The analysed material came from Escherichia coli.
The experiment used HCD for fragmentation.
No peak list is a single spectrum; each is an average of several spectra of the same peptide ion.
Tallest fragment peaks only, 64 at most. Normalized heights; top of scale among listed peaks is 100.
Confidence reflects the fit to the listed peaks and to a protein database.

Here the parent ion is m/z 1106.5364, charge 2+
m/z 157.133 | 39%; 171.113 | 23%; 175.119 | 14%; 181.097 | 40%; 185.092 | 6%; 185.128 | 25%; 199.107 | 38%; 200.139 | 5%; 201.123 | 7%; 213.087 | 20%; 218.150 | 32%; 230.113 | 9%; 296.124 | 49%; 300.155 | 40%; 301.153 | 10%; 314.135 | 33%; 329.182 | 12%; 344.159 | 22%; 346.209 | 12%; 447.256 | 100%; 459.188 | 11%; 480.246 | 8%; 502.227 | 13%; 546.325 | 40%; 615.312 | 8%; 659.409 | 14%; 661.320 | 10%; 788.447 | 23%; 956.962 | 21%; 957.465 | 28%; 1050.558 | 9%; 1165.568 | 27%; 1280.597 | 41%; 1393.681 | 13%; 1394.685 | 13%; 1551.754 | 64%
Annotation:
447.256  y_4
1551.754  y_14
296.124  int DPT-H2O
1280.597  y_11
546.325  y_5
300.155  b_3
181.097  int PT-H2O
157.133  a_2
199.107  int PT
314.135  int DPT
218.150  y_2
957.465  y_17²⁺ 13C
1165.568  y_10
185.128  b_2
788.447  y_7
171.113  int PT-CO
956.962  y_17²⁺
213.087  int DP
659.409  y_6
1394.685  y_12 13C
1393.681  y_12
346.209  y_3
329.182  y_3-NH3
661.320  b_6
301.153  int TQA
1050.558  y_9
230.113  int TQ
480.246  b_5-H2O
201.123  y_2-NH3
185.092  int DP-CO
200.139  y_2-H2O
Proposed sequence: AIDPTYGTLDDFDELVTQAK
Chance of being right: 99%
Other contenders: none found
Mods: none
Molecular formula: C98H150N22O36
Calculated mass: 2211.0583 Da
Matched intensity: 92%
From protein: Trehalose-6-phosphate hydrolase (treC, P28904)
Protein's organism: Escherichia coli